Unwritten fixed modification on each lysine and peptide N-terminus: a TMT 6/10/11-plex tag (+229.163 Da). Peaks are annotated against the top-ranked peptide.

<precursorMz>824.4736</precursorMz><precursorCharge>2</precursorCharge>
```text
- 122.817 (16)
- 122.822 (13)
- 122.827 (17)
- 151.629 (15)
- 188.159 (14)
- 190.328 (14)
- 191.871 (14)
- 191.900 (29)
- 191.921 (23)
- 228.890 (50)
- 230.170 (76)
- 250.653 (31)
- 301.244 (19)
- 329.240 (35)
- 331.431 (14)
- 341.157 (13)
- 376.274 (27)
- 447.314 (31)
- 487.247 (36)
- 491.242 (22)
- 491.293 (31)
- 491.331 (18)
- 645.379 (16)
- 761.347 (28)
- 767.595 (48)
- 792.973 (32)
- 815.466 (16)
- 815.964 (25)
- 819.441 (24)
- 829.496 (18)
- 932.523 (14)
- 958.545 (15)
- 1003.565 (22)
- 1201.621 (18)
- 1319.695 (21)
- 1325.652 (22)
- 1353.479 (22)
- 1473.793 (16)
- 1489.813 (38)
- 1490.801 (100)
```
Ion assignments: 376.274 = y1; 447.314 = y2; 819.441 = y5; 932.523 = y6; 1003.565 = y7; 1319.695 = y11; 329.240 = b1; 645.379 = b5; 829.496 = b7; 958.545 = b8; 1201.621 = b10; 301.244 = a1; 815.466 = p-H2O^2; 815.964 = p-NH3^2; 230.170 = cleaved tag
Peptide candidates:
* VGATSAIENEAK: 99%
Modified residues: only the fixed ones
Theoretical neutral mass: 1646.9245 Da
Precursor error: +4.9 ppm
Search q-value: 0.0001
Measured neutral mass: 1646.933 Da

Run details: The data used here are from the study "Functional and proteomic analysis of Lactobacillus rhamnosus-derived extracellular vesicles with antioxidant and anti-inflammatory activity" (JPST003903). The sample under study is from Lacticaseibacillus rhamnosus. The study compares the proteomes of naturally secreted extracellular vesicles (EVs) and artificially generated cell-derived vesicles (CDVs) from a water kefir isolate of Lactobacillus rhamnosus. The vesicle types were also compared in antioxidant and anti-inflammatory cell assays. Six samples were TMT 6-plex labelled and pooled into one LC-MS/MS run. Proteins were cut into peptides with trypsin. How were the ions fragmented? By HCD.